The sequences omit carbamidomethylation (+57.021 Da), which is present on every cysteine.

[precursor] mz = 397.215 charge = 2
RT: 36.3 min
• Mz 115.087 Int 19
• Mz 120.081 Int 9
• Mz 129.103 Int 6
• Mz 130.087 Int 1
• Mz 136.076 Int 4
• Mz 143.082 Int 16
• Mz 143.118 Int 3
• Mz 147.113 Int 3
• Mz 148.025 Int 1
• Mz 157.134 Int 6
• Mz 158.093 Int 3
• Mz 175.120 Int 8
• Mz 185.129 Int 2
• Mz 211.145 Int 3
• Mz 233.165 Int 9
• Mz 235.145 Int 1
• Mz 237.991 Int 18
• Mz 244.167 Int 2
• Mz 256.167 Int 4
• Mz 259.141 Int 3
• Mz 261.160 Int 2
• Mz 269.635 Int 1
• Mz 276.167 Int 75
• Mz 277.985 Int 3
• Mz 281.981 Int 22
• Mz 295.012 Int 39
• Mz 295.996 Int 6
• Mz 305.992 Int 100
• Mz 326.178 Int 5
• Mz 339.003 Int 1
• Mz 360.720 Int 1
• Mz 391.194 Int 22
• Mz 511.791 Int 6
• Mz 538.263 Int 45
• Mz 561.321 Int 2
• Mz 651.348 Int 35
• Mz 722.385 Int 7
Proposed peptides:
#1 AALFN(deam)TR (firm, 99%)
Chemical formula: C35H56N10O11
Bonds covered: 6 of 6
Measured neutral mass: 792.415 Da
Order not fixed by the main ion series: none
Fragment ions:
115.087	a2+
120.081	F immonium
143.082	b2+
157.134	internal-AL-CO
158.093	y1-NH3+
175.120	y1+
185.129	internal-AL
233.165	internal-LF-CO
256.167	b3+
259.141	y2-NH3+
261.160	internal-LF
269.635	y4++
276.167	y2+
326.178	y5++
391.194	y3+
538.263	y4+
651.348	y5+
722.385	y6+

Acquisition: Organism of origin: Homo sapiens. Proteins were proteolysed with trypsin. Fragmentation | HCD.